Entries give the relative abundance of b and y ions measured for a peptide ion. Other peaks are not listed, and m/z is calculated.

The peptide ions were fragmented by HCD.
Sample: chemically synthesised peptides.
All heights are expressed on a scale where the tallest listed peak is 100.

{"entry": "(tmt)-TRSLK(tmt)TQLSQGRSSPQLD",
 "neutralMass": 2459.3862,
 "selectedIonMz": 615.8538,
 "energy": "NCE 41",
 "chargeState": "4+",
 "peaks": [
  {"m_z": 134.045, "rel": 100, "annotation": "y1"},
  {"m_z": 244.163, "rel": 34, "annotation": "b2^2+"},
  {"m_z": 247.129, "rel": 65, "annotation": "y2"},
  {"m_z": 287.679, "rel": 16, "annotation": "b3^2+"},
  {"m_z": 331.218, "rel": 29, "annotation": "b1"},
  {"m_z": 382.585, "rel": 19, "annotation": "b6^3+"},
  {"m_z": 425.271, "rel": 40, "annotation": "b7^3+"},
  {"m_z": 462.966, "rel": 18, "annotation": "b8^3+"},
  {"m_z": 487.319, "rel": 29, "annotation": "b2"},
  {"m_z": 491.977, "rel": 35, "annotation": "b9^3+"},
  {"m_z": 522.850, "rel": 11, "annotation": "b5^2+"},
  {"m_z": 534.663, "rel": 31, "annotation": "b10^3+"},
  {"m_z": 553.670, "rel": 32, "annotation": "b11^3+"},
  {"m_z": 573.374, "rel": 35, "annotation": "b6^2+"},
  {"m_z": 574.351, "rel": 8, "annotation": "b3"},
  {"m_z": 605.704, "rel": 47, "annotation": "b12^3+"},
  {"m_z": 634.714, "rel": 39, "annotation": "b13^3+"},
  {"m_z": 637.403, "rel": 61, "annotation": "b7^2+"},
  {"m_z": 663.725, "rel": 31, "annotation": "b14^3+"},
  {"m_z": 687.435, "rel": 37, "annotation": "b4"},
  {"m_z": 693.945, "rel": 21, "annotation": "b8^2+"},
  {"m_z": 696.076, "rel": 47, "annotation": "b15^3+"},
  {"m_z": 737.461, "rel": 21, "annotation": "b9^2+"},
  {"m_z": 738.762, "rel": 18, "annotation": "b16^3+"},
  {"m_z": 830.001, "rel": 23, "annotation": "b11^2+"}
]}

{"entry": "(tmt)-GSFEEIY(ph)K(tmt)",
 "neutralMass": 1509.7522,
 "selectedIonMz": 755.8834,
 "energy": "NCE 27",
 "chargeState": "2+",
 "peaks": [
  {"m_z": 287.192, "rel": 49, "annotation": "b1"},
  {"m_z": 374.224, "rel": 50, "annotation": "b2"},
  {"m_z": 376.276, "rel": 72, "annotation": "y1"},
  {"m_z": 521.292, "rel": 36, "annotation": "b3"},
  {"m_z": 619.305, "rel": 47, "annotation": "y2"},
  {"m_z": 650.335, "rel": 100, "annotation": "b4"},
  {"m_z": 732.389, "rel": 40, "annotation": "y3"},
  {"m_z": 779.377, "rel": 57, "annotation": "b5"},
  {"m_z": 861.432, "rel": 38, "annotation": "y4"},
  {"m_z": 892.461, "rel": 58, "annotation": "b6"},
  {"m_z": 990.475, "rel": 25, "annotation": "y5"},
  {"m_z": 1135.491, "rel": 22, "annotation": "b7"},
  {"m_z": 1137.543, "rel": 18, "annotation": "y6"},
  {"m_z": 1224.575, "rel": 20, "annotation": "y7"}
]}

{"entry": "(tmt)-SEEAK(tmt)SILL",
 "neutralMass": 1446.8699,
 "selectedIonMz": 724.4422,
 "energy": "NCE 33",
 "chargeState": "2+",
 "peaks": [
  {"m_z": 245.186, "rel": 3, "annotation": "y2"},
  {"m_z": 317.202, "rel": 7, "annotation": "b1"},
  {"m_z": 446.245, "rel": 10, "annotation": "b2"},
  {"m_z": 502.295, "rel": 16, "annotation": "b5^2+"},
  {"m_z": 545.811, "rel": 36, "annotation": "b6^2+"},
  {"m_z": 575.287, "rel": 11, "annotation": "b3"},
  {"m_z": 602.353, "rel": 99, "annotation": "b7^2+"},
  {"m_z": 646.325, "rel": 5, "annotation": "b4"},
  {"m_z": 658.895, "rel": 100, "annotation": "b8^2+"},
  {"m_z": 802.560, "rel": 3, "annotation": "y5"},
  {"m_z": 873.597, "rel": 7, "annotation": "y6"},
  {"m_z": 1002.640, "rel": 5, "annotation": "y7"},
  {"m_z": 1131.682, "rel": 3, "annotation": "y8"}
]}

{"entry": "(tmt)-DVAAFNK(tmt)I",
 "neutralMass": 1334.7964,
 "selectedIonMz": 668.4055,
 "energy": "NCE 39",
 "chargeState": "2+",
 "peaks": [
  {"m_z": 345.197, "rel": 100, "annotation": "b1"},
  {"m_z": 444.266, "rel": 37, "annotation": "b2"},
  {"m_z": 489.360, "rel": 14, "annotation": "y2"},
  {"m_z": 515.303, "rel": 41, "annotation": "b3"},
  {"m_z": 586.340, "rel": 33, "annotation": "b4"},
  {"m_z": 602.858, "rel": 8, "annotation": "b7^2+"},
  {"m_z": 603.403, "rel": 14, "annotation": "y3"},
  {"m_z": 733.408, "rel": 13, "annotation": "b5"},
  {"m_z": 750.471, "rel": 12, "annotation": "y4"},
  {"m_z": 821.508, "rel": 10, "annotation": "y5"},
  {"m_z": 847.451, "rel": 7, "annotation": "b6"},
  {"m_z": 892.545, "rel": 11, "annotation": "y6"},
  {"m_z": 991.614, "rel": 8, "annotation": "y7"}
]}

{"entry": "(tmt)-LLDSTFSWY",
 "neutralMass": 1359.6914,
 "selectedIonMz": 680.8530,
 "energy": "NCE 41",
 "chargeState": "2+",
 "peaks": [
  {"m_z": 182.081, "rel": 8, "annotation": "y1"},
  {"m_z": 343.254, "rel": 44, "annotation": "b1"},
  {"m_z": 456.338, "rel": 31, "annotation": "b2"},
  {"m_z": 571.365, "rel": 100, "annotation": "b3"},
  {"m_z": 658.397, "rel": 52, "annotation": "b4"},
  {"m_z": 759.445, "rel": 72, "annotation": "b5"},
  {"m_z": 906.513, "rel": 22, "annotation": "b6"},
  {"m_z": 993.545, "rel": 11, "annotation": "b7"}
]}

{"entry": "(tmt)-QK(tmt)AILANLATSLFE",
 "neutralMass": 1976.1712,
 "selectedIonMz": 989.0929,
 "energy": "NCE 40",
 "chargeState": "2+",
 "peaks": [
  {"m_z": 148.060, "rel": 2, "annotation": "y1"},
  {"m_z": 295.129, "rel": 8, "annotation": "y2"},
  {"m_z": 358.229, "rel": 2, "annotation": "b1"},
  {"m_z": 599.390, "rel": 100, "annotation": "b7^2+"},
  {"m_z": 655.932, "rel": 39, "annotation": "b8^2+"},
  {"m_z": 691.450, "rel": 24, "annotation": "b9^2+"},
  {"m_z": 715.487, "rel": 4, "annotation": "b2"},
  {"m_z": 741.974, "rel": 3, "annotation": "b10^2+"},
  {"m_z": 785.490, "rel": 1, "annotation": "b11^2+"},
  {"m_z": 786.524, "rel": 8, "annotation": "b3"},
  {"m_z": 899.608, "rel": 8, "annotation": "b4"},
  {"m_z": 1012.692, "rel": 6, "annotation": "b5"},
  {"m_z": 1083.729, "rel": 4, "annotation": "b6"},
  {"m_z": 1197.772, "rel": 7, "annotation": "b7"},
  {"m_z": 1310.856, "rel": 2, "annotation": "b8"}
]}

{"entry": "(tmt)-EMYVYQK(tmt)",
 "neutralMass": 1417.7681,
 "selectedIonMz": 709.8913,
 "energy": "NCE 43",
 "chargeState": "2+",
 "peaks": [
  {"m_z": 359.213, "rel": 100, "annotation": "b1"},
  {"m_z": 376.276, "rel": 39, "annotation": "y1"},
  {"m_z": 490.253, "rel": 68, "annotation": "b2"},
  {"m_z": 504.334, "rel": 19, "annotation": "y2"},
  {"m_z": 653.317, "rel": 59, "annotation": "b3"},
  {"m_z": 667.398, "rel": 23, "annotation": "y3"},
  {"m_z": 752.385, "rel": 24, "annotation": "b4"},
  {"m_z": 766.466, "rel": 7, "annotation": "y4"},
  {"m_z": 915.448, "rel": 6, "annotation": "b5"},
  {"m_z": 929.529, "rel": 3, "annotation": "y5"},
  {"m_z": 1043.507, "rel": 2, "annotation": "b6"},
  {"m_z": 1060.570, "rel": 3, "annotation": "y6"}
]}

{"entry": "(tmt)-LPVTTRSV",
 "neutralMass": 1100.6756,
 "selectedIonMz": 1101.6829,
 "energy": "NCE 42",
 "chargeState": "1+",
 "peaks": [
  {"m_z": 205.118, "rel": 3, "annotation": "y2"},
  {"m_z": 343.254, "rel": 100, "annotation": "b1"},
  {"m_z": 361.219, "rel": 5, "annotation": "y3"},
  {"m_z": 440.307, "rel": 23, "annotation": "b2"},
  {"m_z": 462.267, "rel": 7, "annotation": "y4"},
  {"m_z": 539.375, "rel": 21, "annotation": "b3"},
  {"m_z": 563.315, "rel": 2, "annotation": "y5"},
  {"m_z": 640.423, "rel": 10, "annotation": "b4"},
  {"m_z": 741.471, "rel": 3, "annotation": "b5"},
  {"m_z": 759.436, "rel": 10, "annotation": "y7"},
  {"m_z": 897.572, "rel": 3, "annotation": "b6"},
  {"m_z": 984.604, "rel": 3, "annotation": "b7"}
]}

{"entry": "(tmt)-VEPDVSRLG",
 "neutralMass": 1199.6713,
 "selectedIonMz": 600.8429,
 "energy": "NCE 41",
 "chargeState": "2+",
 "peaks": [
  {"m_z": 189.123, "rel": 12, "annotation": "y2"},
  {"m_z": 329.239, "rel": 46, "annotation": "b1"},
  {"m_z": 345.224, "rel": 8, "annotation": "y3"},
  {"m_z": 432.257, "rel": 10, "annotation": "y4"},
  {"m_z": 458.281, "rel": 79, "annotation": "b2"},
  {"m_z": 506.785, "rel": 4, "annotation": "b7^2+"},
  {"m_z": 531.325, "rel": 93, "annotation": "y5"},
  {"m_z": 646.352, "rel": 4, "annotation": "y6"},
  {"m_z": 670.361, "rel": 100, "annotation": "b4"},
  {"m_z": 743.405, "rel": 42, "annotation": "y7"},
  {"m_z": 769.429, "rel": 12, "annotation": "b5"},
  {"m_z": 856.461, "rel": 15, "annotation": "b6"},
  {"m_z": 872.447, "rel": 6, "annotation": "y8"}
]}

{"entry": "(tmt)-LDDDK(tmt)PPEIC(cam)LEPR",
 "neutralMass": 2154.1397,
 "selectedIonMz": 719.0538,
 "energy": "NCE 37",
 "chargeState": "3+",
 "peaks": [
  {"m_z": 175.119, "rel": 33, "annotation": "y1"},
  {"m_z": 272.172, "rel": 100, "annotation": "y2"},
  {"m_z": 343.254, "rel": 14, "annotation": "b1"},
  {"m_z": 458.281, "rel": 24, "annotation": "b2"},
  {"m_z": 507.258, "rel": 7, "annotation": "y8^2+"},
  {"m_z": 514.298, "rel": 3, "annotation": "y4"},
  {"m_z": 523.300, "rel": 29, "annotation": "b5^2+"},
  {"m_z": 555.784, "rel": 5, "annotation": "y9^2+"},
  {"m_z": 571.827, "rel": 8, "annotation": "b6^2+"},
  {"m_z": 573.308, "rel": 24, "annotation": "b3"},
  {"m_z": 674.329, "rel": 12, "annotation": "y5"},
  {"m_z": 684.874, "rel": 27, "annotation": "b8^2+"},
  {"m_z": 688.335, "rel": 43, "annotation": "b4"},
  {"m_z": 734.413, "rel": 38, "annotation": "y10^2+"},
  {"m_z": 741.416, "rel": 13, "annotation": "b9^2+"},
  {"m_z": 787.413, "rel": 10, "annotation": "y6"},
  {"m_z": 791.927, "rel": 7, "annotation": "y11^2+"},
  {"m_z": 821.432, "rel": 20, "annotation": "b10^2+"},
  {"m_z": 849.440, "rel": 6, "annotation": "y12^2+"},
  {"m_z": 877.974, "rel": 7, "annotation": "b11^2+"},
  {"m_z": 916.456, "rel": 5, "annotation": "y7"},
  {"m_z": 942.495, "rel": 15, "annotation": "b12^2+"},
  {"m_z": 991.021, "rel": 8, "annotation": "b13^2+"},
  {"m_z": 1013.508, "rel": 11, "annotation": "y8"},
  {"m_z": 1045.593, "rel": 6, "annotation": "b5"},
  {"m_z": 1110.561, "rel": 20, "annotation": "y9"}
]}